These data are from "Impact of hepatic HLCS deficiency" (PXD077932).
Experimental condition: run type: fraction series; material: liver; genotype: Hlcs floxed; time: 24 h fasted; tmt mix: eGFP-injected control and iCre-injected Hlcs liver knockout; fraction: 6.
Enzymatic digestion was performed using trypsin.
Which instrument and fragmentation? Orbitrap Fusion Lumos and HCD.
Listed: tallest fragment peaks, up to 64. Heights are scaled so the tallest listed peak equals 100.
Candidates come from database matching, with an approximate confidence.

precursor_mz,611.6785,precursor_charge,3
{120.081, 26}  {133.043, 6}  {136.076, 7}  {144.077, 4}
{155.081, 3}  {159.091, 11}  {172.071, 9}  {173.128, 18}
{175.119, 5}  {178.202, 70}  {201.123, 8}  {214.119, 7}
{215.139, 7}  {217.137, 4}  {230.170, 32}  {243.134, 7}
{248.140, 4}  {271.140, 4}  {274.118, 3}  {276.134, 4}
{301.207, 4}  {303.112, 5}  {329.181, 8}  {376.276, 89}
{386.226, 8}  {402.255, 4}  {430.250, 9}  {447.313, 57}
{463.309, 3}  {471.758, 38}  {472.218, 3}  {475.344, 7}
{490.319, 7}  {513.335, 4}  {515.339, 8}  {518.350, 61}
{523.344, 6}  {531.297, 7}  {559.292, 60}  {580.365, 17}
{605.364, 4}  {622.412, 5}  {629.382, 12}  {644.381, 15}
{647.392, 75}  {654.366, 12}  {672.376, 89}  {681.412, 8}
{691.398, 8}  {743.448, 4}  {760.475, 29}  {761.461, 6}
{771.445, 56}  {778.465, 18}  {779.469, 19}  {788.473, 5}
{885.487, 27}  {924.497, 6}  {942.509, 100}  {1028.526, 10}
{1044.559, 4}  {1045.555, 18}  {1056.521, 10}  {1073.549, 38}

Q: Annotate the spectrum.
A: 376.28 = y1 | 447.31 = y2 | 518.35 = y3 | 647.39 = y4 | 760.48 = y5 | 301.21 = b1 | 430.25 = b2 | 559.29 = b3 | 672.38 = b4 | 771.45 = b5 | 885.49 = b6 | 942.51 = b7 | 1073.55 = b8 | 629.38 = y4-H2O | 743.45 = y5-NH3 | 1045.56 = y8-NH3 | 654.37 = b4-H2O | 924.50 = b7-H2O | 1056.52 = b8-NH3 | 402.26 = a2 | 531.30 = a3 | 644.38 = a4 | 144.08 = int(NG-CO) | 172.07 = int(NG) | 214.12 = int(VN) | 215.14 = int(EI-CO) | 243.13 = int(EI) | 271.14 = int(VNG) | 303.11 = int(NGM) | 230.17 = intact tag

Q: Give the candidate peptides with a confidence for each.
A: [+229.1629]-AEEIVNGMIEAAK[+229.1629] [0.99]